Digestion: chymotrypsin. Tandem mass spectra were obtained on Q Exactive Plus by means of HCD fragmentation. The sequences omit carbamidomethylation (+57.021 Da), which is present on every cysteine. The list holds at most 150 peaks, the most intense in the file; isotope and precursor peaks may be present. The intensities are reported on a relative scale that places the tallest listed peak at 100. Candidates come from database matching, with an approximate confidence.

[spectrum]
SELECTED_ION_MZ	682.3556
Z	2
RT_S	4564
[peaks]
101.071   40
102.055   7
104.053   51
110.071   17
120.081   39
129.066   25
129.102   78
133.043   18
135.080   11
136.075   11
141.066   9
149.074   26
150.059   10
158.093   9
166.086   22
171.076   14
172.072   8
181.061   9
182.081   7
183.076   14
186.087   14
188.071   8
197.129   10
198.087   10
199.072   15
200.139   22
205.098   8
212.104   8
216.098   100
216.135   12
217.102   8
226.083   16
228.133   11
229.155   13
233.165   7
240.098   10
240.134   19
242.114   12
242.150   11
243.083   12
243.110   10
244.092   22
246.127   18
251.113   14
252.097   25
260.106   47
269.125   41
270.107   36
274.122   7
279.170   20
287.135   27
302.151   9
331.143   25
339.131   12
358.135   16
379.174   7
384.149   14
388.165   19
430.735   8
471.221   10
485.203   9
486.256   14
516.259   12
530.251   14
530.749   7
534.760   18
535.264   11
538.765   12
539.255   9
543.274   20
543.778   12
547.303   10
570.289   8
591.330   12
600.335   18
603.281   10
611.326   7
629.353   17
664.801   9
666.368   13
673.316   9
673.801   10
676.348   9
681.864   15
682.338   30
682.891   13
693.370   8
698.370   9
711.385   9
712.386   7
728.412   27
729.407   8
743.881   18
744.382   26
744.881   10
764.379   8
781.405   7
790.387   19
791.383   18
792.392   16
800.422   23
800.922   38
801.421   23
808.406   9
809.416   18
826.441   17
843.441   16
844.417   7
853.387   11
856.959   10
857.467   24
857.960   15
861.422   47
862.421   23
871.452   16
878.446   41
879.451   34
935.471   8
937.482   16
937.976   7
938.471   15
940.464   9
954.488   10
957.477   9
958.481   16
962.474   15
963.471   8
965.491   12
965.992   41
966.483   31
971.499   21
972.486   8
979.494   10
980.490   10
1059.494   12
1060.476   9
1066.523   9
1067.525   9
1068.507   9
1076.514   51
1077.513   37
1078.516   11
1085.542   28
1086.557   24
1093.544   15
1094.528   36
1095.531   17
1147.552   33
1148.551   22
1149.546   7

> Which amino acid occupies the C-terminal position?
Phenylalanine, written F.

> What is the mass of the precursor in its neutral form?
It is 1362.697 Da, since (m/z − 1.00728) × 2 gives that value.

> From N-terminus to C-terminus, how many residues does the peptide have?
It has 11 residues.

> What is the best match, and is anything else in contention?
{"MQQKLVDQNIF": "99%"}

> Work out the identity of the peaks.
166.086 -> y1 | 279.170 -> y2 | 260.106 -> b2 | 388.165 -> b3 | 516.259 -> b4 | 728.412 -> b6 | 843.441 -> b7 | 971.499 -> b8 | 486.256 -> b8++ | 1085.542 -> b9 | 543.274 -> b9++ | 243.083 -> b2-NH3 | 711.385 -> b6-NH3 | 1067.525 -> b9-H2O | 1068.507 -> b9-NH3 | 534.760 -> b9-NH3++ | 358.135 -> internal-DQN | 471.221 -> internal-DQNI | 101.071 -> imm(Q) | 104.053 -> imm(M) | 120.081 -> imm(F) | 535.264 -> b9-NH3++ 13C | 543.778 -> b9++ 13C | 712.386 -> b6-NH3 13C

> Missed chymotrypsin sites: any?
Missed sites: 1, after L5.

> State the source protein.
Cathepsin D (CTSD, P07339), residues 219 to 229.